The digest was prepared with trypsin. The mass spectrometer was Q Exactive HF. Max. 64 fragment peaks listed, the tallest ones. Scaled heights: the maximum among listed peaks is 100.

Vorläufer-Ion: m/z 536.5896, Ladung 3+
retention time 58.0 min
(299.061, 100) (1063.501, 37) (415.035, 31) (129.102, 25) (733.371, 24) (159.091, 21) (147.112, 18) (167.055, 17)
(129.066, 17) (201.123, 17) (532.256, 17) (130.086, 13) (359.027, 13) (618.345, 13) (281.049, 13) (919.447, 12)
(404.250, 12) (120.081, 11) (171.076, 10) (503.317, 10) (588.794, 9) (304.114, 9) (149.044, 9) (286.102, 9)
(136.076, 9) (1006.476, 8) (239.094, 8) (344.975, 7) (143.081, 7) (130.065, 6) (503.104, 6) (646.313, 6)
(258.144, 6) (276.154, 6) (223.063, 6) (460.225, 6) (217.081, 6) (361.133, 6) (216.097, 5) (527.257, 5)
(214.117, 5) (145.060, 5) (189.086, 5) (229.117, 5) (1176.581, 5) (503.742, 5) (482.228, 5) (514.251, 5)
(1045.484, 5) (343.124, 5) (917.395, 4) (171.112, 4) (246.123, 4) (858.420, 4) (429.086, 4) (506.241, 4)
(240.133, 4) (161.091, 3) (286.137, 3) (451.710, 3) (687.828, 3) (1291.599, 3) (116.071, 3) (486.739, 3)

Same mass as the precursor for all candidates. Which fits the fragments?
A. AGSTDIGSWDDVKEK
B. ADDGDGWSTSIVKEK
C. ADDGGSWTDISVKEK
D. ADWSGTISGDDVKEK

A, namely AGSTDIGSWDDVKEK. Matches (b and y ions) = 18 for A, 4 for B, 4 for C and 6 for D.

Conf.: confident, 99%
Peak annotations: {"147.112": "y1+", "276.154": "y2+", "404.250": "y3+", "503.317": "y4+", "618.345": "y5+", "733.371": "y6+", "919.447": "y7+", "460.225": "y7++", "1006.476": "y8+", "503.742": "y8++", "1063.501": "y9+", "532.256": "y9++", "1176.581": "y10+", "588.794": "y10++", "1291.599": "y11+", "646.313": "y11++", "129.066": "b2+", "216.097": "b3+", "129.102": "y1-H2O+", "130.086": "y1-NH3+", "258.144": "y2-H2O+", "451.710": "y7-NH3++", "1045.484": "y9-H2O+", "687.828": "y12-H2O++", "286.102": "int. STD-H2O", "286.137": "int. DIG", "304.114": "int. STD", "361.133": "int. GSTD", "159.091": "W immonium"}